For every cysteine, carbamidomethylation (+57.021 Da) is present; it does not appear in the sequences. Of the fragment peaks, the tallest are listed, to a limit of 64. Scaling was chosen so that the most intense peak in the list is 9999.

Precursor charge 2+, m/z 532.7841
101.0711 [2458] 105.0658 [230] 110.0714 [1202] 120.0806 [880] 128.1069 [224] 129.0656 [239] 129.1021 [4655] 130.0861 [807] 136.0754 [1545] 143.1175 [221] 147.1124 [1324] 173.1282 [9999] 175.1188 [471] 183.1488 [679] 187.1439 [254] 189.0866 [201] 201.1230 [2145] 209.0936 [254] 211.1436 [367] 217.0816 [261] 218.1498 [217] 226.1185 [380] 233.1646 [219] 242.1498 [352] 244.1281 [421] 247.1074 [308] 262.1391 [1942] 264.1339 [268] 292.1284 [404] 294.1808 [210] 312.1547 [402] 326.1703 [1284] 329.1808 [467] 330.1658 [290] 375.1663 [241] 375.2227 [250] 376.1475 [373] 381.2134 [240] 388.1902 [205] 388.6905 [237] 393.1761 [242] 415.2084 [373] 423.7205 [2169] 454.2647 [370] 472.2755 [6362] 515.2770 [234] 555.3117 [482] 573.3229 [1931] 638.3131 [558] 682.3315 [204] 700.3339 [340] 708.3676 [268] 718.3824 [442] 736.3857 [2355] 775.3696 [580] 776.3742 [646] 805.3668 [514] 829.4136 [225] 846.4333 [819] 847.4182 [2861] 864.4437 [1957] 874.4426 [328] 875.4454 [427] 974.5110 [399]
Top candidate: SLQYTPIDK
Certainty: secure, 99%
Precursor mass error: -1.2 ppm; Cleavages seen: 7 of 8; Protein's organism: Homo sapiens; Neutral mass: 1063.554 Da; Residues whose order the peaks leave open: S1-L2
Fragment assignments:
* 147.1124 = y1
* 262.1391 = y2
* 375.2227 = y3
* 472.2755 = y4
* 573.3229 = y5
* 736.3857 = y6
* 864.4437 = y7
* 201.1230 = b2
* 329.1808 = b3
* 129.1021 = y1-H2O
* 130.0861 = y1-NH3
* 244.1281 = y2-H2O
* 454.2647 = y4-H2O
* 555.3117 = y5-H2O
* 846.4333 = y7-H2O
* 847.4182 = y7-NH3
* 423.7205 = y7-H2O++
* 312.1547 = b3-NH3
* 173.1282 = a2
* 183.1488 = int PI-CO
* 211.1436 = int PI
* 242.1498 = int LQ
* 264.1339 = int QY-CO
* 292.1284 = int QY
* 326.1703 = int PID
* 375.1663 = int QYT-H2O
* 393.1761 = int QYT
* 101.0711 = Imm-Q
* 136.0754 = Imm-Y
Apparently also in the isolation window: YKDTIVVHAGESFK (3+, m/z 531.95): y2 294.1808, y3 381.2134, y6 638.3131, y7 775.3696, y8 874.4426

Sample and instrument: Organism(s): Homo sapiens. Sample details: material: right atrium biopsy; clinical group: mitral valve regurgitation; fraction: 2. The peptides result from digestion with trypsin. Instrument and fragmentation method: Q Exactive, HCD.